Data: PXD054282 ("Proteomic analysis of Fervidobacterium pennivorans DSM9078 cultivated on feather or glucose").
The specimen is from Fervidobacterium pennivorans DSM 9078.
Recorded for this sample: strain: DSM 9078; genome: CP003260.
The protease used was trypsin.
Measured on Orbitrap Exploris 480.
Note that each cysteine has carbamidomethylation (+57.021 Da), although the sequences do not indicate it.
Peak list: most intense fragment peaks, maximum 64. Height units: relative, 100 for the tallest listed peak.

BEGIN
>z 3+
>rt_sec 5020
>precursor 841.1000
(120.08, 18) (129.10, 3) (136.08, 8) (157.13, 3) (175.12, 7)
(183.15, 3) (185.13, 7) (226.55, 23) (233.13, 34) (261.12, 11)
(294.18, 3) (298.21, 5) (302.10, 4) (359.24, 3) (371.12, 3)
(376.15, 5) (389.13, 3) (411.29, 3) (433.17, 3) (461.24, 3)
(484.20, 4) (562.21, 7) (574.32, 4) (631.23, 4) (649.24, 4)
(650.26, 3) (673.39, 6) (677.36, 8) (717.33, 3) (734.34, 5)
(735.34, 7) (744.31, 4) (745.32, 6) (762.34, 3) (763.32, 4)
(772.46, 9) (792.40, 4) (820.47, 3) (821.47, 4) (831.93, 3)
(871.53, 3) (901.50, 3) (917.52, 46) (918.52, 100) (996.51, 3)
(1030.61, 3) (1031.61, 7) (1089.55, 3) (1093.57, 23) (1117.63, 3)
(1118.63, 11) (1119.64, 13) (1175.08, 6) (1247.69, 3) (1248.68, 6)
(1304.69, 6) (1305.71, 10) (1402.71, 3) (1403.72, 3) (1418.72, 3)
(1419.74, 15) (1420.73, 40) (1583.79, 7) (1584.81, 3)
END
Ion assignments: {"F immonium": 120.08, "Y immonium": 136.08, "a2": 157.13, "y1": 175.12, "b2": 185.13, "y5": 677.36, "y8": 996.51, "y9": 1093.57}
Best hit: LAFDHGVKDAFNIPGYVPEYIR
P(correct): 0.60